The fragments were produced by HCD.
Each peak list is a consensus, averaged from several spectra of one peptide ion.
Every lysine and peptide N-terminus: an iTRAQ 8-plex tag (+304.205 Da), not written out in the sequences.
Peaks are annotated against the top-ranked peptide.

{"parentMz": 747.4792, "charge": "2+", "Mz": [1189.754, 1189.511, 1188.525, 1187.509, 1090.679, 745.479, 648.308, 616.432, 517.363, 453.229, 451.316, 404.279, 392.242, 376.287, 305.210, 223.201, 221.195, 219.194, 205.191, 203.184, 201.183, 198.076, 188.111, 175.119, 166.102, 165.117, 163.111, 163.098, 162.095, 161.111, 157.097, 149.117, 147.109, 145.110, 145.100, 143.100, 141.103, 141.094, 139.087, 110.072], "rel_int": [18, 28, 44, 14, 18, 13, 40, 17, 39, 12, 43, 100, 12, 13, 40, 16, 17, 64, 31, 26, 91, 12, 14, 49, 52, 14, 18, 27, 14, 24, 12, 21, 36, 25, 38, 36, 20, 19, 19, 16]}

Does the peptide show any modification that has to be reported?
No, there is none to report.

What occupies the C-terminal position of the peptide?
That is lysine (K).

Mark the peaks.
ion	m/z
y_1	451.316
y_7	1090.679
b_1	404.279
b_2	517.363
b_3	616.432
b_4	745.479
a_1	376.287
whole tag	305.210

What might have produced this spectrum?
1) VIVEQGIK, 0.99

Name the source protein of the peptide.
D-alanine--D-alanine ligase A (ddlA, P0A6J8), residues 218 to 225.

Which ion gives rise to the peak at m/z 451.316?
m/z 451.316, ion y_1, the last residue (K), charge 1+.

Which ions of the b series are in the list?
b1, b2, b3 and b4.